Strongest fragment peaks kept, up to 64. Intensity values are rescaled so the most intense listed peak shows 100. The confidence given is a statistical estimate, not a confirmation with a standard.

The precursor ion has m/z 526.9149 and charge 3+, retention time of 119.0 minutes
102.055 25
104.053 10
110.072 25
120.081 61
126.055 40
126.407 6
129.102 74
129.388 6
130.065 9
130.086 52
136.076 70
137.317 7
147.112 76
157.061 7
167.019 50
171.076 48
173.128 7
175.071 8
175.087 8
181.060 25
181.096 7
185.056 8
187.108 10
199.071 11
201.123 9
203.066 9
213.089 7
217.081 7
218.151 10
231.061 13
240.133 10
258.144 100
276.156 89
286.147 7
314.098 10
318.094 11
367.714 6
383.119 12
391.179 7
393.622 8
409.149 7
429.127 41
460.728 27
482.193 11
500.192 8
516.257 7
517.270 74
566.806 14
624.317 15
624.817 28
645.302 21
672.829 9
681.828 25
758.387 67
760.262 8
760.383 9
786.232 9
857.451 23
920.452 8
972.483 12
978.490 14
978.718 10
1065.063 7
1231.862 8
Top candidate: ESDDVLERIMDEK
Chance of being right: 99%
Mods: none
Theoretical neutral mass: 1577.7243 Da
Bonds covered: 8 of 12
Marked peaks: 258.144 = y2-H2O, 276.156 = y2, 147.112 = y1, 129.102 = y1-H2O, 517.270 = y8²⁺, 130.086 = y1-NH3, 429.127 = b4-H2O, 460.728 = y7²⁺, 102.055 = a1, 681.828 = y11²⁺, 624.317 = y10²⁺, 566.806 = y9²⁺, 231.061 = internal-DD, 199.071 = b2-H2O, 318.094 = internal-SDD, 314.098 = b3-H2O, 104.053 = M immonium, 203.066 = internal-SD, 672.829 = y11-H2O²⁺, 920.452 = y7, 175.071 = internal-SD-CO, 185.056 = internal-SD-H2O, 217.081 = b2, 516.257 = internal-RIMD, 391.179 = y3

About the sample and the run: Species of origin: Homo sapiens. Proteolysis: trypsin. Peptides were fragmented with HCD.